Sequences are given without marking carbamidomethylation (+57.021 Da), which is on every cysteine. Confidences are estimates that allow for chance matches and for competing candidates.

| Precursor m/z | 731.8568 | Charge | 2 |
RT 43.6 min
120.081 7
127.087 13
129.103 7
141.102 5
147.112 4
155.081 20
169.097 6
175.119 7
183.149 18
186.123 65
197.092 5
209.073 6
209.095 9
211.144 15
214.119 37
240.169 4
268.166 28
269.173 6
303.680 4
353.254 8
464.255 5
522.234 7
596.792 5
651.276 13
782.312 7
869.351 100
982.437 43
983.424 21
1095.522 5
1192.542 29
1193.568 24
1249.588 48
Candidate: NVGPLISMEEMSR - firm, 99%
Chemical formula: C60H103N17O21S2
Precursor error: +2.4 ppm
Explained intensity: 76%
Backbone bonds with an ion: 9 of 12
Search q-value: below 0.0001
Neutral mass: 1461.699 Da
Order not fixed by the main ion series: N1-V2, E10-S12
Ions assigned:
120.081 7 unassigned
127.087 13 int(GP-CO)
129.103 7 unassigned
141.102 5 unassigned
147.112 4 unassigned
155.081 20 int(GP)
169.097 6 unassigned
175.119 7 y1+
183.149 18 int(PL-CO)
186.123 65 a2+
197.092 5 b2-NH3+
209.073 6 unassigned
209.095 9 unassigned
211.144 15 int(PL)
214.119 37 b2+
240.169 4 unassigned
268.166 28 int(GPL)
269.173 6 unassigned
303.680 4 unassigned
353.254 8 unassigned
464.255 5 b5-NH3+
522.234 7 y4+
596.792 5 y10++
651.276 13 y5+
782.312 7 y6+
869.351 100 y7+
982.437 43 y8+
983.424 21 unassigned
1095.522 5 y9+
1192.542 29 unassigned
1193.568 24 unassigned
1249.588 48 y11+

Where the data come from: Material from Burkholderia sp. H5.7(2011) was analysed. Experimental condition: strain: SRS-46; genome: SAMN08567954; material: cells; treatment: untreated (no uranium); dose: 0 µM uranium; time: 1 day; medium: 4 M medium with 0.04% yeast extract. Digestion was done with trypsin. Measurements were performed with Q Exactive as the instrument.